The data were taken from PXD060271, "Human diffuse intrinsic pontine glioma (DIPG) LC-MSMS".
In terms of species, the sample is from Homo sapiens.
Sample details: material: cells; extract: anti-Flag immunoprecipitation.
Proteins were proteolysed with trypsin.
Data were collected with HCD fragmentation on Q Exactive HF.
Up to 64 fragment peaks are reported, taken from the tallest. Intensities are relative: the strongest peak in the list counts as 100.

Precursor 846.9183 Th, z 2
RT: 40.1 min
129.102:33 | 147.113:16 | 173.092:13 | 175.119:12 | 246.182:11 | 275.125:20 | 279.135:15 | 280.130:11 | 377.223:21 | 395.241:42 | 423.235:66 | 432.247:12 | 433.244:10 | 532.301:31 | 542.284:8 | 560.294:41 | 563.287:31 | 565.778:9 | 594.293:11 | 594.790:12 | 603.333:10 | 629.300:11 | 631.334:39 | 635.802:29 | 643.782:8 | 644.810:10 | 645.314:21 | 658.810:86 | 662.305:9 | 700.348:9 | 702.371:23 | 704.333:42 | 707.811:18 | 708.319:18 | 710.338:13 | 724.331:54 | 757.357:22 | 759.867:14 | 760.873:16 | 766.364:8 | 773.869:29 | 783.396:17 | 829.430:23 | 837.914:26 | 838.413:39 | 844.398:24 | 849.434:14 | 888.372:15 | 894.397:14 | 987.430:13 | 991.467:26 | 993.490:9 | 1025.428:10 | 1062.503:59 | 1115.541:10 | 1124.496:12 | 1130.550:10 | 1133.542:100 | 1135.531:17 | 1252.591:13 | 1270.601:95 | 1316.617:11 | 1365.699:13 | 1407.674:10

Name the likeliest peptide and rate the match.
TALHHAAFSGHGEMVK, very strong

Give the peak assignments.
147.113 y1 +K, 246.182 y2 +V, 377.223 y3 +M, 563.287 y5 +GE, 700.348 y6 +H, 844.398 y8 +SG, 991.467 y9 +F, 1062.503 y10 +A, 1133.542 y11 +A, 1270.601 y12 +H, 635.802 y12^2+, 704.333 y13^2+ +H, 760.873 y14^2+ +L, 173.092 b2 +TA, 423.235 b4 +LH, 560.294 b5 +H, 631.334 b6 +A, 702.371 b7 +A, 849.434 b8 +F, 993.490 b10 +SG, 1130.550 b11 +H, 565.778 b11^2+, 594.293 b12^2+ +G, 1316.617 b13 +E, 658.810 b13^2+, 724.331 b14^2+ +M, 773.869 b15^2+ +V, 129.102 y1-H2O, 1115.541 y11-H2O, 1252.591 y12-H2O, 542.284 b5-H2O, 395.241 a4, 532.301 a5, 603.333 a6, 837.914 precursor-H2O^2+, 275.125 int(HH), 594.790 b12^2+ isotope, 838.413 precursor-H2O^2+ isotope

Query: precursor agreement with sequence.
The theoretical value, m/z 846.9174, yields a relative error of +1.1 ppm.

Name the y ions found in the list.
y1, y2, y3, y5, y6, y8, y9, y10, y11, y12, y13 and y14.

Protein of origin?
Serine/threonine-protein phosphatase 6 regulatory ankyrin repeat subunit A (ANKRD28, O15084), residues 142 to 157.